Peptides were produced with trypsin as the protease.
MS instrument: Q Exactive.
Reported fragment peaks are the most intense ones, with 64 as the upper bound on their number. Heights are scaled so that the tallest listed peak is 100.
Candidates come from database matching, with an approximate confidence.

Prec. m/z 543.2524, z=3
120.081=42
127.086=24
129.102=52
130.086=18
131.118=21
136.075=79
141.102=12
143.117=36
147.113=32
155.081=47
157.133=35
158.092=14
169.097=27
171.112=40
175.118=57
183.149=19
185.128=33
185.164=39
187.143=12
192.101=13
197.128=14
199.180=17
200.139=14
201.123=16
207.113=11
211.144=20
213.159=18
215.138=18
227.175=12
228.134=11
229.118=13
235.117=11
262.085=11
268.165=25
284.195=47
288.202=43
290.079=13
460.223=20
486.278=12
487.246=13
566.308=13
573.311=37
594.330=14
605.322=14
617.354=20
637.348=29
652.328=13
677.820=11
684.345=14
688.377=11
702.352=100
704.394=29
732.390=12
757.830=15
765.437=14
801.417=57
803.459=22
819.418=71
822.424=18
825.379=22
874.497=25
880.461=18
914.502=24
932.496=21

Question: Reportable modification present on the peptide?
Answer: Yes, carbamidomethylation on C2.

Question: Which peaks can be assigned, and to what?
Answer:
y1: 175.118
y2: 288.202
y4: 566.308
y5: 637.348
y6: 765.437
y7: 880.461
y11^2+: 677.820
y12^2+: 757.830
y1-NH3: 158.092
imm(F): 120.081

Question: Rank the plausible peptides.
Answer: LC(cam)ESEEDKAFMLR
Match probability: 99%

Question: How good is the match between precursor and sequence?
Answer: The m/z should be 543.2533 in theory, so the error is -1.7 ppm.

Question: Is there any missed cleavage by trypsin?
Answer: No cut occurred after K8, so the count is 1.

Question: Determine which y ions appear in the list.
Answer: y1, y2, y4, y5, y6, y7, y11 and y12.